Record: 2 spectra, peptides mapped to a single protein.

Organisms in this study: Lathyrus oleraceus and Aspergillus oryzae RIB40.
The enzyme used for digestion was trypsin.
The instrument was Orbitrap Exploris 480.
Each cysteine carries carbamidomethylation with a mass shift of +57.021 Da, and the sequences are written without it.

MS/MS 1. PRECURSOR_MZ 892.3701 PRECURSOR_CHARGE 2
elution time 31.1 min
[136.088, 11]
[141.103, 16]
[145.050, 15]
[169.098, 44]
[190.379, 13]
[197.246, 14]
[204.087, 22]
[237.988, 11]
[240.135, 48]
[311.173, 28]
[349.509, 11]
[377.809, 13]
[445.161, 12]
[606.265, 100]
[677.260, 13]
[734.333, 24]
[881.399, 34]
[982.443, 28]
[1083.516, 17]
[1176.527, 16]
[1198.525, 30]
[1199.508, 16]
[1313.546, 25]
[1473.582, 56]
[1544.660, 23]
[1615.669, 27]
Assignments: y5 606.27, y6 +Q 734.33, y7 +F 881.40, y8 +T 982.44, y9 +T 1083.52, y10 +D 1198.53, y11 +D 1313.55, y12 +C 1473.58, y14 +AA 1615.67, b2 +PA 169.10, b3 +A 240.14, b4 +A 311.17, a2 141.10
Call: PAAACDDTTFQPCSSR, probability 0.99

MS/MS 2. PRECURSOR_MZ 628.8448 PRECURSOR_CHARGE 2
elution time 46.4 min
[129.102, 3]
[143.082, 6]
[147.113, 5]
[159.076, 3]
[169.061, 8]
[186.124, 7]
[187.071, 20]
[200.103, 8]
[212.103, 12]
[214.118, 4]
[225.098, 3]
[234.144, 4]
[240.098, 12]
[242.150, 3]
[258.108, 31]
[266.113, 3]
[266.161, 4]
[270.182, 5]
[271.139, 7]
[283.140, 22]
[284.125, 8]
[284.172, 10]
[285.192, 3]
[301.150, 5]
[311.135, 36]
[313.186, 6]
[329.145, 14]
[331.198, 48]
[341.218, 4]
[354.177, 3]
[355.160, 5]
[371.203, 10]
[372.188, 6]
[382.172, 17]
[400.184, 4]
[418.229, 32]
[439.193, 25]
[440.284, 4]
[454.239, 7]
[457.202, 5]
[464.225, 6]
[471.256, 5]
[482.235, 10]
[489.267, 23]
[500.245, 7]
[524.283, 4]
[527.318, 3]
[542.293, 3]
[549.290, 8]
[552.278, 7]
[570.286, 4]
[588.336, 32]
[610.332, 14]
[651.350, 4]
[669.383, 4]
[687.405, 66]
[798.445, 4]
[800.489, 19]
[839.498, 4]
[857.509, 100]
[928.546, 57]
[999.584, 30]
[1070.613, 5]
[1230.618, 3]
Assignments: y1 +K 147.11, y2 +S 234.14, y3 +P 331.20, y4 +S 418.23, y5 +A 489.27, y6 +V 588.34, y7 +V 687.41, y8 +I 800.49, y9 +G 857.51, y10 +A 928.55, y11 +A 999.58, y12 +A 1070.61, b2 +EG 187.07, b3 +A 258.11, b4 +A 329.15, b5 +A 400.18, b6 +G 457.20, b7 +I 570.29, y1-H2O 129.10, y3-H2O 313.19, y5-H2O 471.26, y9-H2O 839.50, b2-H2O 169.06, b3-H2O 240.10, b4-H2O 311.14, b5-H2O 382.17, b6-H2O 439.19, b7-H2O 552.28, b8-H2O 651.35, a2 159.08, a4 301.15, a5 372.19, a7 542.29, int(AA) 143.08, int(GAA) 200.10, int(AAA) 214.12, int(AGI) 242.15, int(GIV) 270.18, int(GAAA) 271.14, int(AGIV) 341.22
Call: EGAAAGIVVASPSK, probability 0.99

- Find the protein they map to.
  glucan 1,4-alpha-glucosidase (AO090003000321, Q2ULP9, Aspergillus oryzae).

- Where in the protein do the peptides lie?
  EGAAAGIVVASPSK (57-70), PAAACDDTTFQPCSSR (285-300).

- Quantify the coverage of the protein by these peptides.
  Out of 493 residues, 30; that is 6%.